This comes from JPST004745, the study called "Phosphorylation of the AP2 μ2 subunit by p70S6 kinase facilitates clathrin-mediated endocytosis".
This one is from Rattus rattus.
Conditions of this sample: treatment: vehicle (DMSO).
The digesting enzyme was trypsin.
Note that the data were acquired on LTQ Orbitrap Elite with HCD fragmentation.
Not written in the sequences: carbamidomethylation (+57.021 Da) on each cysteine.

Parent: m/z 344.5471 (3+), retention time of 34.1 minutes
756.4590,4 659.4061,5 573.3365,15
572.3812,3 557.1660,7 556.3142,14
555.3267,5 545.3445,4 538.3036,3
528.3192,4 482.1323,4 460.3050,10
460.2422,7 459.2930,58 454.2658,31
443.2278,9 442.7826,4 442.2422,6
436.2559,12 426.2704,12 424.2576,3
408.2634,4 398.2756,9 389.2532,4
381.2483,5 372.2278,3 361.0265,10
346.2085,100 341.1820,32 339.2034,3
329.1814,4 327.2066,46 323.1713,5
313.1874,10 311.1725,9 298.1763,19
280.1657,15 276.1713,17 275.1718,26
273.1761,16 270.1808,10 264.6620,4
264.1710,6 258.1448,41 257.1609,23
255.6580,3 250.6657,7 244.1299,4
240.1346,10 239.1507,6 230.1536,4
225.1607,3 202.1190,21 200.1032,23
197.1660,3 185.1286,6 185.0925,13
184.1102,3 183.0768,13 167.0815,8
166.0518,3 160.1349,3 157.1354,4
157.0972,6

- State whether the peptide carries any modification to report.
  Nope.

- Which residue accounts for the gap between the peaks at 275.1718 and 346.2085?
  Observed difference: 71.0367. Matching residue: alanine (A). Residue mass: 71.0371.

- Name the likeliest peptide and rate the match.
  FKPSLLAQK - 99%

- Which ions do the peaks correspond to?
  346.21	y3
459.29	y4
258.14	y2-NH3
275.17	y2
200.10	internal AQ
257.16	y2-H2O
298.18	internal PSL
276.17	b2
573.34	b5
280.17	internal PSL-H2O
556.31	b5-NH3
185.09	internal PS
426.27	internal KPSL
313.19	internal KPS
443.23	b4-NH3
167.08	internal PS-H2O
157.10	internal PS-CO
185.13	internal LA
442.24	b4-H2O
555.33	b5-H2O
659.41	y6
329.18	y3-NH3
545.34	a5
230.15	y4(2+)
442.78	y8(2+)
756.46	y7
157.14	internal LA-CO
572.38	y5

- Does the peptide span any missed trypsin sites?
  No site was missed.